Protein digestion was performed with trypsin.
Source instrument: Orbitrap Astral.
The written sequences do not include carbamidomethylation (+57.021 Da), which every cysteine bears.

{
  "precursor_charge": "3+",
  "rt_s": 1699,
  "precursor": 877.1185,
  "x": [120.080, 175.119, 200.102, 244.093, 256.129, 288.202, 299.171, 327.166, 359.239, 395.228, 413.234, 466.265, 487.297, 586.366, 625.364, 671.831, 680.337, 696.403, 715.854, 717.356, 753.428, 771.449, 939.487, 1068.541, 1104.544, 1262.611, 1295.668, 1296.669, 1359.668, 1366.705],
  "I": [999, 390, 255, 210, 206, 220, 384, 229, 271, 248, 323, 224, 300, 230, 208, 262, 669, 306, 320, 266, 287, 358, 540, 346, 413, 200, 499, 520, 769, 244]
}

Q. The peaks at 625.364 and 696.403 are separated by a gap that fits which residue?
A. The residue matching the gap of 71.039 is alanine (A), residue mass 71.037.

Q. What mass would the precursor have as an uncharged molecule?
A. Using (m/z − 1.00728) × 3, the mass is 2628.334 Da.

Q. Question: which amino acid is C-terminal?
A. R, arginine.

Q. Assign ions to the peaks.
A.
175.12,y(1)+ +R
288.20,y(2)+ +I
359.24,y(3)+ +A
487.30,y(4)+ +Q
586.37,y(5)+ +V
771.45,y(7)+ +GQ
1104.54,y(10)+ +AM(+15.99)D
1262.61,y(12)+ +SA
1359.67,y(13)+ +P
680.34,y(13)++
715.85,y(14)++ +A
200.10,b(2)+ +QA
299.17,b(3)+ +V
625.36,b(7)+
696.40,b(8)+ +A
753.43,b(9)+ +G
939.49,b(11)+ +AD
1295.67,y(13)-CH4SO+
1366.71,y(14)-CH4SO+
395.23,b(4)-NH3+
466.27,b(5)-NH3+
1068.54,b(12)-H2O+
244.09,int GAD
256.13,int APS
327.17,int APSA
120.08,Imm-F
1296.67,y(13)-CH4SO+ isotope

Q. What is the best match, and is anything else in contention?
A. QAVIAAAAGADFIAPSAAM(+15.99)DGQVQAIR - confident

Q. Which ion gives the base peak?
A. Assignment for m/z 120.080: Imm-F, i.e. the immonium ion of phenylalanine.

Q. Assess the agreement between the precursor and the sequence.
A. Calc. m/z 877.1183, error +0.3 ppm.

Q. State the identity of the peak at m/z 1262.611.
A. m/z 1262.611 is assigned as y(12)+, that is, the last 12 residues (SAAMDGQVQAIR), charge 1+.